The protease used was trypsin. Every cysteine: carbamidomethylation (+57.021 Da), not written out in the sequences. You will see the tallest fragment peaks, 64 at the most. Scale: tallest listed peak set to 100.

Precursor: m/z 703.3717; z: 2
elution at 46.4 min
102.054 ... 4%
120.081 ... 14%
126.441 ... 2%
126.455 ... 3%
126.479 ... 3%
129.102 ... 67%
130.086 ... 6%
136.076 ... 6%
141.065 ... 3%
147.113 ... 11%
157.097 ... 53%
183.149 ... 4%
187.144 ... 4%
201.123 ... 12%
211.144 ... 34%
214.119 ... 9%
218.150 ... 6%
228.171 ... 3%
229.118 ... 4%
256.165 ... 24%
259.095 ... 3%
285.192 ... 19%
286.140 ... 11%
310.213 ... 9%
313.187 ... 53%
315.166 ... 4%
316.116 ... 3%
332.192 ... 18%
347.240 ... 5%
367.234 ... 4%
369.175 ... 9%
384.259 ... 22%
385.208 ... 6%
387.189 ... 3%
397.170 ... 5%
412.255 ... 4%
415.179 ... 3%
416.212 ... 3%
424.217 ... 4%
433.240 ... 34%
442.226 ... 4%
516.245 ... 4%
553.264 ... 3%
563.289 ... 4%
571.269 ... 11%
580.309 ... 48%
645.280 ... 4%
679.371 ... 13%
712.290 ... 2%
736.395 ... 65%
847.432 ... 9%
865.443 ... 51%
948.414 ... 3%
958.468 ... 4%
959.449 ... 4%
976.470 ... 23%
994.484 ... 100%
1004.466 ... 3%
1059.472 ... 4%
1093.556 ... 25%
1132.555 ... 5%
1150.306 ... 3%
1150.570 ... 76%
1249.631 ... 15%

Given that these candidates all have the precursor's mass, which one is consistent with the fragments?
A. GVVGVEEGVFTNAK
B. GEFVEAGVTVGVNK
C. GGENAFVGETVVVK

It is A, GVVGVEEGVFTNAK.

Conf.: very high, 99%
Matched peaks:
| m/z | ion |
|---|---|
| 102.054 | imm. E |
| 120.081 | imm. F |
| 129.102 | a2+ |
| 130.086 | y1-NH3+ |
| 147.113 | y1+ |
| 157.097 | b2+ |
| 201.123 | y2-NH3+ |
| 218.150 | y2+ |
| 228.171 | a3+ |
| 229.118 | internal-VE |
| 256.165 | b3+ |
| 259.095 | internal-EE |
| 285.192 | a4+ |
| 286.140 | internal-GVE |
| 313.187 | b4+ |
| 315.166 | y3-NH3+ |
| 316.116 | internal-EEG |
| 332.192 | y3+ |
| 384.259 | a5+ |
| 385.208 | internal-VGVE |
| 412.255 | b5+ |
| 415.179 | internal-GVEE |
| 416.212 | y4-NH3+ |
| 424.217 | y8-H2O++ |
| 433.240 | y4+ |
| 580.309 | y5+ |
| 679.371 | y6+ |
| 736.395 | y7+ |
| 847.432 | y8-H2O+ |
| 865.443 | y8+ |
| 976.470 | y9-H2O+ |
| 994.484 | y9+ |
| 1093.556 | y10+ |
| 1132.555 | y11-H2O+ |
| 1150.570 | y11+ |
| 1249.631 | y12+ |